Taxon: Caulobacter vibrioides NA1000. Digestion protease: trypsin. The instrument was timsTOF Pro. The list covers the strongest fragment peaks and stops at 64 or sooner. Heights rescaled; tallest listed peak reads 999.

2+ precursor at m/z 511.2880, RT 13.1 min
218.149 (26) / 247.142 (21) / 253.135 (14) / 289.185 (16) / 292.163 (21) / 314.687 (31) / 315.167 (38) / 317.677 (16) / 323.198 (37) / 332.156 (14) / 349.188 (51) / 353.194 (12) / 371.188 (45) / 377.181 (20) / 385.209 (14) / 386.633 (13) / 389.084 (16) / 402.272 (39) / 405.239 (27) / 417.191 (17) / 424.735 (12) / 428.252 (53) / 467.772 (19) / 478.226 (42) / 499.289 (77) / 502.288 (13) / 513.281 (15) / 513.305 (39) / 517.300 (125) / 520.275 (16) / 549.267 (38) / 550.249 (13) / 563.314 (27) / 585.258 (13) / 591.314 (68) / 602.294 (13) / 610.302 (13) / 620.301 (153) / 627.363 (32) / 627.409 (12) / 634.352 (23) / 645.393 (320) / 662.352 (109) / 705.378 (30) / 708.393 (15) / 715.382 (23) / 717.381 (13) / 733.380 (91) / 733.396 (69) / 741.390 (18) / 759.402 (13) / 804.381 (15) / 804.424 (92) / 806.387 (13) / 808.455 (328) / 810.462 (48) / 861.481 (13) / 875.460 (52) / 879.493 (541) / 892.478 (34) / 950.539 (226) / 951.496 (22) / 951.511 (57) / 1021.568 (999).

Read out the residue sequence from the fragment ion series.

The uncharged mass of the precursor at m/z 511.2880 (2+) is 1020.561 Da.

In the y series, reading runs from the C-terminus and begins at water plus a proton (19.018):
y2 218.149: +199.131 = a gap consistent with A + K
y3 289.185: +71.036 = A
y4 402.272: +113.087 = L/I
y5 517.300: +115.028 = D
y6 645.393: +128.093 = K
y7 808.455: +163.062 = Y
y8 879.493: +71.038 = A
y9 950.539: +71.046 = A
MH+ - last y ion: 71.03 = A

b ions in order from the N-terminus, measured from a proton (1.007):
b? 377.181: +376.174 = an open gap
b? 620.301: +243.120 = a gap consistent with D + K, or G + W, or R + S
b? 733.396: +113.095 = L/I
b? 804.424: +71.028 = A
b? 875.460: +71.036 = A
What remains between the final b ion and the whole peptide (MH+, less water)? 128.10 = K

Calculated mass 1020.560 Da; matched peptide AAAYKDIAAK. Note that the steps do not separate L from I.

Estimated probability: 99%
Ion assignments:
- parent, 1021.568
- y8, 879.493
- y7, 808.455
- y6, 645.393
- y9, 950.539
- b6, 620.301
- y5, 517.300
- b8, 804.424
- y5-H2O, 499.289
- b7, 733.396
- int(KDIA), 428.252
- b9, 875.460
- a4, 349.188
- int(AYKD), 478.226
- y4, 402.272
- y6 2+, 323.198
- y6-NH3 2+, 314.687
- y2, 218.149
- b7-H2O, 715.382
- int(YK), 292.163
- b4, 377.181
- int(YKDI), 520.275
- y3, 289.185
- parent-H2O 2+, 502.288
- y8-H2O, 861.481
- b6-H2O, 602.294